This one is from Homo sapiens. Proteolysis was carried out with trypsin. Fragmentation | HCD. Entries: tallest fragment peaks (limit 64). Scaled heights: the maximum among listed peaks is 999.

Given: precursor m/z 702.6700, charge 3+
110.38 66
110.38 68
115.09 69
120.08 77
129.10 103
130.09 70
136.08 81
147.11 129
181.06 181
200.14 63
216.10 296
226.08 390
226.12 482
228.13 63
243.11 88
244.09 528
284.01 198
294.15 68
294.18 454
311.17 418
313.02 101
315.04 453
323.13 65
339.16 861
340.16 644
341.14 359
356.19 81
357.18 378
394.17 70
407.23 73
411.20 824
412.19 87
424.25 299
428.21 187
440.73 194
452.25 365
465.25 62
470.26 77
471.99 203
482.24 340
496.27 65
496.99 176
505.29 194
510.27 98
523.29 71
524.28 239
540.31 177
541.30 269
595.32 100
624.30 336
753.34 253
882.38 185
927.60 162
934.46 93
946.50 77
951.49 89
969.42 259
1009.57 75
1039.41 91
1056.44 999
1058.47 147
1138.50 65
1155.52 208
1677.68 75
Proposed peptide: Q[+0.9840]NLLAPQNAVSSEETNDFK (confidence 80%); or QN[+0.9840]LLAPQNAVSSEETNDFK (confidence 15%)
The peaks do not settle the modification site.
Protein match: Osteopontin (SPP1, P10451)
Position in protein: 52-70
Taxon: Homo sapiens
Observed mass: 2104.988 Da
Fragment annotation (best match): y9 at 1056.44; b3-H2O at 339.16; int(APQN) at 411.20; int(PQN) at 340.16; b2 at 244.09; int(PQ) at 226.12; y2 at 294.18; b2-H2O at 226.08; b3 at 357.18; b4-H2O at 452.25; y5 at 624.30; a2 at 216.10; b5 at 541.30; y8 at 969.42; y6 at 753.34; y10 at 1155.52; y7 at 882.38; y1 at 147.11; y1-H2O at 129.10; int(PQNAV) at 510.27; b9-NH3 at 934.46; y9-NH3 at 1039.41; b9 at 951.49; int(QN) at 243.11; b4 at 470.26; immonium F at 120.08; b5-H2O at 523.29; y1-NH3 at 130.09; y10-NH3 at 1138.50; int(NL) at 228.13; int(NL-CO) at 200.14